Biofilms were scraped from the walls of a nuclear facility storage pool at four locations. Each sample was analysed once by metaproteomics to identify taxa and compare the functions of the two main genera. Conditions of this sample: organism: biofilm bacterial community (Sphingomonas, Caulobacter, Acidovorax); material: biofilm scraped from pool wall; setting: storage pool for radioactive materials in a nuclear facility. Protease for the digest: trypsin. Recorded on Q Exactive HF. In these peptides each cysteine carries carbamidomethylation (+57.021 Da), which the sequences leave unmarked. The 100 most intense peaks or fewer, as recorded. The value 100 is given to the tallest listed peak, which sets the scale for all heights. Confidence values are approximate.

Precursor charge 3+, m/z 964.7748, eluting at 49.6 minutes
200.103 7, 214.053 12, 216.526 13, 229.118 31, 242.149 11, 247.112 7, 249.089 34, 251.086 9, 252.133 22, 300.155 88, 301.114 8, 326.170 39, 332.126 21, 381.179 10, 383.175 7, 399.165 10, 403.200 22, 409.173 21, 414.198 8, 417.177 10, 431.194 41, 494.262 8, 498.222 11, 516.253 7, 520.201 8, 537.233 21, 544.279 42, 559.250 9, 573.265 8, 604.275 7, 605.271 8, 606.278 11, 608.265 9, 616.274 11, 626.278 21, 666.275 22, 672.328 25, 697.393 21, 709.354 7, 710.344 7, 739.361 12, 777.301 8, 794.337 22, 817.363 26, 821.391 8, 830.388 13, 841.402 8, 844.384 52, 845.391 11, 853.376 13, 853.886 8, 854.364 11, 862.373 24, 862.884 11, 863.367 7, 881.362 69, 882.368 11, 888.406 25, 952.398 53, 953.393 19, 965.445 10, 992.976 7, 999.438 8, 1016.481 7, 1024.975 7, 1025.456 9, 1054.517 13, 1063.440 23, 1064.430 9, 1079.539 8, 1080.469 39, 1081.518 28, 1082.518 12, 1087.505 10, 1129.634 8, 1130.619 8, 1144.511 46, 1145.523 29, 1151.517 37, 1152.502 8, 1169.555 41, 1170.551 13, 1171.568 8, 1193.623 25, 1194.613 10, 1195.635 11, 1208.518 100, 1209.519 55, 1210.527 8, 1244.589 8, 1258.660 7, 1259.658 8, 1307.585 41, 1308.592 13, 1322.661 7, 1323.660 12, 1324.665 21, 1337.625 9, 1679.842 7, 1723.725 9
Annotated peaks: {"409.17": "y3", "537.23": "y4", "666.28": "y5", "794.34": "y6", "881.36": "y7", "952.40": "y8", "1080.47": "y9", "1208.52": "y11", "1307.59": "y12", "862.37": "y16^2", "1024.98": "y19^2", "229.12": "b2", "300.16": "b3", "431.19": "b4", "544.28": "b5", "672.33": "b6", "844.38": "b8", "1054.52": "b10", "1169.56": "b11", "1337.63": "b13", "520.20": "y4-17", "777.30": "y6-17", "817.36": "y7-64", "888.41": "y8-64", "1063.44": "y9-17", "1087.51": "y10-64", "830.39": "y16-64^2", "853.38": "y16-18^2", "403.20": "a4", "200.10": "AQ internal", "242.15": "IQ internal", "247.11": "M[+15.9949]V internal", "249.09": "TM[+15.9949] internal", "301.11": "QGD internal", "326.17": "DPL internal", "332.13": "EAM internal", "414.20": "IQGD internal", "417.18": "PATM[+15.9949] internal", "494.26": "PLDPA internal", "573.27": "PATM[+15.9949]VG internal", "845.39": "b8+i", "882.37": "y7+i", "953.39": "y8+i", "1170.55": "b11+i", "1209.52": "y11+i", "1210.53": "y11+2i", "1308.59": "y12+i"}
Putative peptide: VEAMIQGDPLDPATM[+15.9949]VGAQASQEQM[+15.9949]DK
Probability: 0.99
Modified residues: oxidation on M15 and oxidation on M25 | Elemental formula: C118H194N32O46S3 | Share of listed intensity explained: 65% | Bonds covered: 18 of 26 | Neutral mass: 2891.303 Da